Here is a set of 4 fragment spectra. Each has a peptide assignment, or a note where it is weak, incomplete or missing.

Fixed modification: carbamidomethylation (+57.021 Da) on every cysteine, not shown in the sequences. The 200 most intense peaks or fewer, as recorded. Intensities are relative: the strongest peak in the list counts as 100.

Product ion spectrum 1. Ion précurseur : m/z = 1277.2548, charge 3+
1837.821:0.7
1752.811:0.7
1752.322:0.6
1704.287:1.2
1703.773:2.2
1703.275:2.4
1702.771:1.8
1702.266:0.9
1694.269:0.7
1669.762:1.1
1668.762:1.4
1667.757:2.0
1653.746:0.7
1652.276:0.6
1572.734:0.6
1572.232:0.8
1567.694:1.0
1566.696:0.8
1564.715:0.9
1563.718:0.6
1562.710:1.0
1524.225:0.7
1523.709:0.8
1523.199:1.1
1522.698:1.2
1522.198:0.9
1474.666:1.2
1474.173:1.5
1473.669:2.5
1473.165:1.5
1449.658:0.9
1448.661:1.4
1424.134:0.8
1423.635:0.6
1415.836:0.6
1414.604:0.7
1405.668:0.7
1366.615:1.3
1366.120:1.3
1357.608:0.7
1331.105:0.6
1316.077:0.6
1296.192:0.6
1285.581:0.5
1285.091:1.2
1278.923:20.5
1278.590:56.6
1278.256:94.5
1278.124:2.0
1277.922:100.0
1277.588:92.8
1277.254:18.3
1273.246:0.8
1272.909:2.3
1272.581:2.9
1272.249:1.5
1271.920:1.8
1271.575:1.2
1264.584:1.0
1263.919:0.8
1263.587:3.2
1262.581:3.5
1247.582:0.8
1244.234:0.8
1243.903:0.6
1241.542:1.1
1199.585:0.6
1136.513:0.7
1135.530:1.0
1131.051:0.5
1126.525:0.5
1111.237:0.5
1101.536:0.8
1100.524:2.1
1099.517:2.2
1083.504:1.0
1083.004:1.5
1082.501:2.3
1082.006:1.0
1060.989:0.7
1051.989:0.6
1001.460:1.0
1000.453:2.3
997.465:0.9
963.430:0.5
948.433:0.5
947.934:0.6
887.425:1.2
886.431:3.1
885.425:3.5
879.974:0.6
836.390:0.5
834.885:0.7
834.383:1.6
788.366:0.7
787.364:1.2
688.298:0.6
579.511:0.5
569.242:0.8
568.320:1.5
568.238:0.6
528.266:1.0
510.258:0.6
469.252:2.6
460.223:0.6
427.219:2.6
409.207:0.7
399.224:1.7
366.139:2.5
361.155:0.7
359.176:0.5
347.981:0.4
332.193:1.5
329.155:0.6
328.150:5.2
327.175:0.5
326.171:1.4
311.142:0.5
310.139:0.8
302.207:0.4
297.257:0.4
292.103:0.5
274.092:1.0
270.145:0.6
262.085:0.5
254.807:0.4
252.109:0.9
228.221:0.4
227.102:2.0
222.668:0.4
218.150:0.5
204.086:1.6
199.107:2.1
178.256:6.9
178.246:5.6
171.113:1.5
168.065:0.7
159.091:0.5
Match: no peptide assigned

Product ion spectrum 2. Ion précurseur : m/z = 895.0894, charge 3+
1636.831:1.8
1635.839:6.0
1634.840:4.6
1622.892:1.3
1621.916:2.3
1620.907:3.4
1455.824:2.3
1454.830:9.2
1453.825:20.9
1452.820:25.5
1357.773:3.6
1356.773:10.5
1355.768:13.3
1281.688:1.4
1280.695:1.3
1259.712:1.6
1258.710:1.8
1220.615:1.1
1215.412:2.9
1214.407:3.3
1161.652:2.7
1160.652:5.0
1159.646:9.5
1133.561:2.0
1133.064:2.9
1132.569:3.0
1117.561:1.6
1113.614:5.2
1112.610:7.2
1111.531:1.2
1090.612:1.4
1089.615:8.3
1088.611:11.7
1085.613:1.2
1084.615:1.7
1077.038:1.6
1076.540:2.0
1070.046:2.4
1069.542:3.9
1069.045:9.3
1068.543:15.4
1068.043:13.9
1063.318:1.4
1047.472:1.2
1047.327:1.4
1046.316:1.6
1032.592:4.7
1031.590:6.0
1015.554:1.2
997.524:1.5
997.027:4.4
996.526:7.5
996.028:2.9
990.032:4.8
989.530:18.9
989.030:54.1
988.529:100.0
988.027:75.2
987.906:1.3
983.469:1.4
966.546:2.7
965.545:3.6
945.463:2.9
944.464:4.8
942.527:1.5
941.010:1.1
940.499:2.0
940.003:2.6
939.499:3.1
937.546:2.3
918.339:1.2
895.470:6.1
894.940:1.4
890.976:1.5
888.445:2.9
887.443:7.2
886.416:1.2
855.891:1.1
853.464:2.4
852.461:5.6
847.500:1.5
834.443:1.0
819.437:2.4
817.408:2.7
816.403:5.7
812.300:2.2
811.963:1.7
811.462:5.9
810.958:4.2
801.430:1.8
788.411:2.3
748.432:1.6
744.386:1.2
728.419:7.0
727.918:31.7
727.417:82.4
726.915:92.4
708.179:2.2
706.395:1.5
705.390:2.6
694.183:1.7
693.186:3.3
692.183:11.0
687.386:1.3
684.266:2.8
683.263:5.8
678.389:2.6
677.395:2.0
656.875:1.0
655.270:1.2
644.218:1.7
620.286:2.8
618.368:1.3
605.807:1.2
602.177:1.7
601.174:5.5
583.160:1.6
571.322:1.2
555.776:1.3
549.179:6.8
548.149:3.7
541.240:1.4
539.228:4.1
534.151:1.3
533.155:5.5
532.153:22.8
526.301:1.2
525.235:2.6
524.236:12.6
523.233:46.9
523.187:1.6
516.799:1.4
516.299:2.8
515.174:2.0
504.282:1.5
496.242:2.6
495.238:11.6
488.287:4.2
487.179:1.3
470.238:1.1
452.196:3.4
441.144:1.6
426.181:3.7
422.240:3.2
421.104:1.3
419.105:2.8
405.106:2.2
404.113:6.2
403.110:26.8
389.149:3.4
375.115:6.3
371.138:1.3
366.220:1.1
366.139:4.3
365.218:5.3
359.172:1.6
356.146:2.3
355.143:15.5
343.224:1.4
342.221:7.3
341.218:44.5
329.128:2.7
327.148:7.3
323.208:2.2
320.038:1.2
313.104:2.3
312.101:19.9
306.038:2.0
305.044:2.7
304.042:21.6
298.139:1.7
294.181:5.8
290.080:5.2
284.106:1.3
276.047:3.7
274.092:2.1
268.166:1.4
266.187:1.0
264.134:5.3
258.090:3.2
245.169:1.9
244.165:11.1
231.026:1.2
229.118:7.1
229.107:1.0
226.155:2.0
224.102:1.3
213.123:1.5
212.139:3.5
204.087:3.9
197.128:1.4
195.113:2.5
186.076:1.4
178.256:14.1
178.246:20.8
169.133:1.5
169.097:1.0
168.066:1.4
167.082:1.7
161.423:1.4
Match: CCVECPPCPAPPVAGPSVFLFPPK 99%
Bond coverage: 17 of 23 | Source protein: Immunoglobulin heavy constant gamma 2 (IGHG2, P01859) | Residues whose order the peaks leave open: C1-V3, P9-A10, P16-S17, F19-L20, P23-K24
Annotation:
226.155: y2-H2O
244.165: y2
245.169: y2 isotope
268.166: int. PVA
294.181: int. PPV
323.208: y3-H2O
329.128: int. CPA
341.218: y3
342.221: y3 isotope
343.224: y3 2nd isotope
355.143: int. CPP
356.146: int. CPP isotope
365.218: int. APPV
366.220: int. APPV isotope
371.138: int. CVE-H2O
389.149: int. CVE
422.240: int. PPVAG
426.181: int. PCPA
452.196: int. PPCP
488.287: y4
515.174: int. CPPC
516.299: y9^2
516.799: y9^2 isotope
523.233: int. PPCPA
524.236: int. PPCPA isotope
525.235: int. PPCPA 2nd isotope
549.179: b4
571.322: y11-H2O^2
620.286: int. PPCPAP
678.389: y13^2
726.915: y14^2
727.417: y14^2 isotope
727.918: y14^2 2nd isotope
728.419: y14^2 3rd isotope
748.432: y6
810.958: y16^2
811.462: y16^2 isotope
811.963: y16^2 2nd isotope
847.500: y7
890.976: y17^2
939.499: y18^2
940.003: y18^2 isotope
940.499: y18^2 2nd isotope
988.027: y19^2
988.529: y19^2 isotope
989.030: y19^2 2nd isotope
989.530: y19^2 3rd isotope
1031.590: y9
1032.592: y9 isotope
1068.043: y20^2
1068.543: y20^2 isotope
1069.045: y20^2 2nd isotope
1069.542: y20^2 3rd isotope
1088.611: y10
1089.615: y10 isotope
1090.612: y10 2nd isotope
1132.569: y21^2
1133.064: y21^2 isotope
1133.561: y21^2 2nd isotope
1159.646: y11
1160.652: y11 isotope
1161.652: y11 2nd isotope
1258.710: y12
1259.712: y12 isotope
1355.768: y13
1356.773: y13 isotope
1357.773: y13 2nd isotope
1452.820: y14
1453.825: y14 isotope
1454.830: y14 2nd isotope
1455.824: y14 3rd isotope
1620.907: y16
1621.916: y16 isotope

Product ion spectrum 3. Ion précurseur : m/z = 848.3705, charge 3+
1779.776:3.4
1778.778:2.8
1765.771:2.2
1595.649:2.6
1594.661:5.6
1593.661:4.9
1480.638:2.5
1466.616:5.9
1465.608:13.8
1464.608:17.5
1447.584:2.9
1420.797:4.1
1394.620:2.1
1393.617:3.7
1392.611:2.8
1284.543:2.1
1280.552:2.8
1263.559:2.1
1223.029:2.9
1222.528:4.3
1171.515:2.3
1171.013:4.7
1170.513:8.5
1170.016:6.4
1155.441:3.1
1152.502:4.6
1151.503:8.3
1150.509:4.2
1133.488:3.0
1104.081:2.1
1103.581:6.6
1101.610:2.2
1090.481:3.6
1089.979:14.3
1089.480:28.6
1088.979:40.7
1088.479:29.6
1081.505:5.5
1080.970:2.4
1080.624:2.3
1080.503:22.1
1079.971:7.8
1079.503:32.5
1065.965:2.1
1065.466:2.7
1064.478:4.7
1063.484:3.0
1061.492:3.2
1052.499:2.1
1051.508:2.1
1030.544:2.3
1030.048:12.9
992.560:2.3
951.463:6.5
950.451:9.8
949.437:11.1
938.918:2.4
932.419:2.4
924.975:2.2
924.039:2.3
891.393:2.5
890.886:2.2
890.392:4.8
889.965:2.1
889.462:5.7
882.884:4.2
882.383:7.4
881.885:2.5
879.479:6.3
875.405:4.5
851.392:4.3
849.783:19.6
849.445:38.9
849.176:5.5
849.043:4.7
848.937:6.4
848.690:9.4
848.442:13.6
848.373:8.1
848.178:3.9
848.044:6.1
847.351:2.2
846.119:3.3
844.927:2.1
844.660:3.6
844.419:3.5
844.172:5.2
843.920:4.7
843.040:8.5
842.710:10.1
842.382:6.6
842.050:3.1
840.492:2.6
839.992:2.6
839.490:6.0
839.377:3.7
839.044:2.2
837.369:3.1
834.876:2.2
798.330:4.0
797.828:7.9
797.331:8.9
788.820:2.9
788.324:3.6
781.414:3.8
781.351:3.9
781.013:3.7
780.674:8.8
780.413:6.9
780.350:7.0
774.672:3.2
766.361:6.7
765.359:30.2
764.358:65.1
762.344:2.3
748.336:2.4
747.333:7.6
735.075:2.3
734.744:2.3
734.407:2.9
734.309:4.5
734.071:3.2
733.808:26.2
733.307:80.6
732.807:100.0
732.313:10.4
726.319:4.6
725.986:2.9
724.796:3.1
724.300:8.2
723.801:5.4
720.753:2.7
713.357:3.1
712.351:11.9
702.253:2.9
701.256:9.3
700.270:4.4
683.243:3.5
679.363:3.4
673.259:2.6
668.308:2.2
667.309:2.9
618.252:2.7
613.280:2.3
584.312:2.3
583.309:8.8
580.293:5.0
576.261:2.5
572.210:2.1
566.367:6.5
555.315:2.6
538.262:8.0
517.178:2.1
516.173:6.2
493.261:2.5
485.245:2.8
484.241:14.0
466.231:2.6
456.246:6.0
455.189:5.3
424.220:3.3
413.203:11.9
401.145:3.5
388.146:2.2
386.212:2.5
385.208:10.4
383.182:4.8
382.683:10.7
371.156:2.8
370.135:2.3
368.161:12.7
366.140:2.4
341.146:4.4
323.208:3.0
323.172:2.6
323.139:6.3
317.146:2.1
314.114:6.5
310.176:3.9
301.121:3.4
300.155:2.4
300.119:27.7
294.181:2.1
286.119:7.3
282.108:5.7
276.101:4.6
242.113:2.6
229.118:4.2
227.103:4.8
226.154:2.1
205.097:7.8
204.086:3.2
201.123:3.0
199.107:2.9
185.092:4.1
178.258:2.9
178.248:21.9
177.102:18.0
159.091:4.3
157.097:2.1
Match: unknown

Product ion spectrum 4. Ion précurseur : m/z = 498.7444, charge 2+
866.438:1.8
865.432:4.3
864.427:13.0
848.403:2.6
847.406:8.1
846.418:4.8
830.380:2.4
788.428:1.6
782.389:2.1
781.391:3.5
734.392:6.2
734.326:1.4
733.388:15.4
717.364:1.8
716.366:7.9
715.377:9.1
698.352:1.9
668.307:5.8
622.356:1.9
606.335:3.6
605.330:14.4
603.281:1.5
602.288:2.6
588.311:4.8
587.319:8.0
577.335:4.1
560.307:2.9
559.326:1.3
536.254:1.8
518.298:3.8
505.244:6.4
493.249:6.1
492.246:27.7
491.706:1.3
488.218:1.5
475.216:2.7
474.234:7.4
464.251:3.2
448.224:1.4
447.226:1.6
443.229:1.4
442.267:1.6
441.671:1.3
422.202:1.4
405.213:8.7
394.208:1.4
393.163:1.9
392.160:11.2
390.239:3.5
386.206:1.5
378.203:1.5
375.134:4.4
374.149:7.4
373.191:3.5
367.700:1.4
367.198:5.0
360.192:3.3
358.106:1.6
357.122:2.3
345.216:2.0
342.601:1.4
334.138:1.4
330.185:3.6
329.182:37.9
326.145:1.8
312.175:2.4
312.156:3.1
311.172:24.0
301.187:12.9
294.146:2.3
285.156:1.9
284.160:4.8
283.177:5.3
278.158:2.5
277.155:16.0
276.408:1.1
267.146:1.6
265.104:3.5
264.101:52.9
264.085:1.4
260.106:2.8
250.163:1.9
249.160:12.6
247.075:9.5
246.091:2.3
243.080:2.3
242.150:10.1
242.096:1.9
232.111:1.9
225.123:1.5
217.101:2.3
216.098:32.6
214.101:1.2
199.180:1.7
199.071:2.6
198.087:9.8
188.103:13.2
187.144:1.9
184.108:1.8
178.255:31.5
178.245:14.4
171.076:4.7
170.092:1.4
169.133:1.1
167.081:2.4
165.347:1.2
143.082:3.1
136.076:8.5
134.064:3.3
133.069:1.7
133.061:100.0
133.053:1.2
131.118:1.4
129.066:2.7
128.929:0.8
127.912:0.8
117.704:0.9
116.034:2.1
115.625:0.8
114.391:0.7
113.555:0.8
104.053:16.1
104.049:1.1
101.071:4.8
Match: NTLYLQMN 99%
Bond coverage: 6 of 7 | Termini: one end was not made by the enzyme | Residues whose order the peaks leave open: N1-T2
Annotation:
101.071: Imm-Q
104.053: Imm-M
116.034: y1-NH3
133.061: y1
134.064: y1 isotope
136.076: Imm-Y
188.103: a2
198.087: b2-H2O
199.071: b2-NH3
216.098: b2
217.101: b2 isotope
232.111: int. QM-CO
242.150: int. LQ
246.091: y2-H2O
247.075: y2-NH3
249.160: int. LY-CO
250.163: int. LY-CO isotope
260.106: int. QM
264.101: y2
265.104: y2 isotope
277.155: int. LY
278.158: int. LY isotope
301.187: a3
311.172: b3-H2O
312.156: b3-NH3
312.175: b3-H2O isotope
329.182: b3
330.185: b3 isotope
360.192: int. TLY-H2O
373.191: int. LQM
374.149: y3-H2O
375.134: y3-NH3
378.203: int. TLY
390.239: int. LYL
392.160: y3
393.163: y3 isotope
405.213: int. YLQ
464.251: a4
474.234: b4-H2O
475.216: b4-NH3
488.218: y4-NH3
492.246: b4
493.249: b4 isotope
505.244: y4
518.298: int. LYLQ
536.254: int. YLQM
577.335: a5
587.319: b5-H2O
605.330: b5
606.335: b5 isotope
668.307: y5
715.377: b6-H2O
716.366: b6-NH3
717.364: b6-NH3 isotope
733.388: b6
734.392: b6 isotope
781.391: y6
782.389: y6 isotope
846.418: b7-H2O
847.406: b7-NH3
848.403: b7-NH3 isotope
864.427: b7
865.432: b7 isotope
866.438: b7 2nd isotope

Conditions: The sample was taken from Homo sapiens. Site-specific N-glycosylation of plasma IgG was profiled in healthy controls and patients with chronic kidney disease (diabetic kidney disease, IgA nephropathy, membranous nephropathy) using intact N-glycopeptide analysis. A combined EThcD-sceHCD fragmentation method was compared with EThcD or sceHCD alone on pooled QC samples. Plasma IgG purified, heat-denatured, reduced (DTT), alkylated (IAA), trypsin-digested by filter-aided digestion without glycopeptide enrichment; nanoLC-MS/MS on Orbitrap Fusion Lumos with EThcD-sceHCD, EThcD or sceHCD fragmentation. Protein cleavage by trypsin. Tandem mass spectra were obtained on Orbitrap Fusion Lumos by means of HCD fragmentation.